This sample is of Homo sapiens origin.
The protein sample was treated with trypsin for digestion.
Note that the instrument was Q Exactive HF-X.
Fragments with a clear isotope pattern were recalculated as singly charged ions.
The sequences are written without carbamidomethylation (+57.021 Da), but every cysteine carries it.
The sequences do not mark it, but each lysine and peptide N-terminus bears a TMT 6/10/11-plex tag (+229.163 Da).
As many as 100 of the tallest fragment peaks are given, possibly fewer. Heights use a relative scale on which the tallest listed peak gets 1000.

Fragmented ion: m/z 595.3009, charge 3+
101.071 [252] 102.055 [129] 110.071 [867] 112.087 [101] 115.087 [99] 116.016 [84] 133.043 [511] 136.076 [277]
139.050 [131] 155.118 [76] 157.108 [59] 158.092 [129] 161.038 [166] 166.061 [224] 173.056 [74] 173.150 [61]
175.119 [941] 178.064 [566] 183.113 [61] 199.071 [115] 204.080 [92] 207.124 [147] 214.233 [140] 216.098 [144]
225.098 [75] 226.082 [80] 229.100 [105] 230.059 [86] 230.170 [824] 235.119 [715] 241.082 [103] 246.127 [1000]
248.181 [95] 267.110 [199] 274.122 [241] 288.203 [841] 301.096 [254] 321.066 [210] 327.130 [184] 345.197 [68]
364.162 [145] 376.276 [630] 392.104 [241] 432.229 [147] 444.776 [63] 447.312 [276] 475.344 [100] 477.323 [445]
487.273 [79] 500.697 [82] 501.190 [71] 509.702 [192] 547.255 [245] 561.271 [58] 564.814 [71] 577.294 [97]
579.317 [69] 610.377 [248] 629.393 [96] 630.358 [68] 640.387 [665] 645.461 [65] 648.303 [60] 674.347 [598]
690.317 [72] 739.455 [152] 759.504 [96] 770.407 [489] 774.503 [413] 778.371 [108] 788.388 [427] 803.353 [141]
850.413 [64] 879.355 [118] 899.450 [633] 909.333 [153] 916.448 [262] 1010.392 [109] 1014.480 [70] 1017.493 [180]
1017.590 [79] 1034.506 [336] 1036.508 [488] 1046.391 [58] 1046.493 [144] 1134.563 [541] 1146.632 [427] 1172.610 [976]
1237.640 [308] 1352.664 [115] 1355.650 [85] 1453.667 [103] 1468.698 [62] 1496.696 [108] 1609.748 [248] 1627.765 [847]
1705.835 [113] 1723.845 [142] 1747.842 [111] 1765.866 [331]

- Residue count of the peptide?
  A total of 11 residues.

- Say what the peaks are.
  102.06	Imm-E
112.09	Imm-R-NH3
133.04	Imm-C(cam)
157.11	y1-H2O
158.09	y1-NH3
175.12	y1
230.17	cleaved tag
288.20	y2
432.23	b2
547.26	b3
645.46	y3
648.30	b4
774.50	y4
1010.39	b7
1237.64	y8
1352.66	y9
1468.70	a9
1496.70	b9

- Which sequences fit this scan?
  1) SDDTCSDEKIR	99%

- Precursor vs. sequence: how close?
  Error -0.8 ppm vs. calculated m/z 595.3014.